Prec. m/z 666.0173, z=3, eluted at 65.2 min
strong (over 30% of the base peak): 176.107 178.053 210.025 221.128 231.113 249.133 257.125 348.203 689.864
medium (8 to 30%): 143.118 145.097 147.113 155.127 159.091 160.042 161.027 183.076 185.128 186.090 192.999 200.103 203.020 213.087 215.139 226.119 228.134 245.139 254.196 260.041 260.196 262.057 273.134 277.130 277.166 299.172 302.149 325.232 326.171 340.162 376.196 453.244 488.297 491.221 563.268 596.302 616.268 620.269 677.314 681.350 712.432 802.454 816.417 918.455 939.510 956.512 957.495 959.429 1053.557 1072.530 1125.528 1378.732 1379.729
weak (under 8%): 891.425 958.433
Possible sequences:
1. FTAQGLPDLNHSQVYAVK(+8.01), 0.90
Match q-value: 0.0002
Taxon: Homo sapiens
Observed mass: 1995.030 Da
Order not fixed by the main ion series: F1-L6, P7-L9, S12-V14
Ions assigned:
231.113,b2-H2O
221.128,a2
689.864,y12++
257.125,internal AQG
155.127,y1
254.196,y2
302.149,b3-H2O
939.510,y8
1379.729,y12 iso1
681.350,y12-NH3++
488.297,y4
325.232,y3
299.172,internal QGL
326.171,internal LPD
1378.732,y12
1053.557,y9
802.454,y7

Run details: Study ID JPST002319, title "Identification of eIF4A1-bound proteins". organism=Homo sapiens. Experimental condition: strain: HEK293; material: cells; extract: streptavidin pulldown; silac mix: light naive cells vs heavy SBP-tagged eIF4A1-expressing cells. Digest: trypsin. Recorded on Q Exactive.